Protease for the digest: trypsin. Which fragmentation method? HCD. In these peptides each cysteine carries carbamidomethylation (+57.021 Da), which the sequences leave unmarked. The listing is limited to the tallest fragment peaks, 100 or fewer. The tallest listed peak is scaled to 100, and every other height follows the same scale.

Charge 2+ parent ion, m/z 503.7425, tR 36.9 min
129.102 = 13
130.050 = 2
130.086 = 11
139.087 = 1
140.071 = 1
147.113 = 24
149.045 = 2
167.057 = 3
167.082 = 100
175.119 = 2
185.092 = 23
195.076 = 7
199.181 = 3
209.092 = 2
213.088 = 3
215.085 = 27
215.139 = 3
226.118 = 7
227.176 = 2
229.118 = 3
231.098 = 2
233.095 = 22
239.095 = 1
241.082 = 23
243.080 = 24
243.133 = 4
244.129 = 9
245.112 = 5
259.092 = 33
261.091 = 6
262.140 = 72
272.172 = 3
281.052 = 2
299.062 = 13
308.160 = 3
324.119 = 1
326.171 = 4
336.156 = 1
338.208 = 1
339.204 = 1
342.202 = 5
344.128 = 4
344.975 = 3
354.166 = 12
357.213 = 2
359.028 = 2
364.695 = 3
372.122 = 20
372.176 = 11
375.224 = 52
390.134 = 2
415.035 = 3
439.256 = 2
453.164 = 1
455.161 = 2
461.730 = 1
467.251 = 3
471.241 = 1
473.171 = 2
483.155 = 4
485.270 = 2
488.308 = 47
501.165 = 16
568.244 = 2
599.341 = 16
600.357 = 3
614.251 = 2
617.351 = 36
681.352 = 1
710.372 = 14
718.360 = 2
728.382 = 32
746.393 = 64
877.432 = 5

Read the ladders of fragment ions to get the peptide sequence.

The precursor m/z of 503.7425 at charge 2+ translates to a neutral mass of 1005.470 Da.

Starting from water plus a proton (19.018), the y series reads from the C-terminus:
y1 147.113: +128.095 = K
y2 262.140: +115.027 = D
y3 375.224: +113.084 = L/I
y4 488.308: +113.084 = L/I
y5 617.351: +129.043 = E
y6 746.393: +129.042 = E
y7 877.432: +131.039 = M
Subtracting the last y ion from MH+: 129.05 = E

b fragments, read from the N-terminus, starting with one proton (1.007):
b2 261.091: +260.084 = a gap consistent with E + M
b3 390.134: +129.043 = E

matched_peptide = EMEELLDK; calculated_mass = 1005.469 Da. The mass differences alone cannot distinguish L from I.

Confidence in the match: 0.99
Fragment matches:
147.11  y1
262.14  y2
375.22  y3
488.31  y4
617.35  y5
746.39  y6
877.43  y7
261.09  b2
390.13  b3
129.10  y1-H2O
130.09  y1-NH3
244.13  y2-H2O
245.11  y2-NH3
357.21  y3-H2O
599.34  y5-H2O
728.38  y6-H2O
364.70  y6-H2O^2
243.08  b2-H2O
372.12  b3-H2O
501.17  b4-H2O
614.25  b5-H2O
233.10  a2
199.18  internal LL-CO
215.14  internal EL-CO
227.18  internal LL
229.12  internal LD
231.10  internal EE-CO
241.08  internal EE-H2O
243.13  internal EL
259.09  internal EE
342.20  internal LLD
354.17  internal EEL-H2O
372.18  internal EEL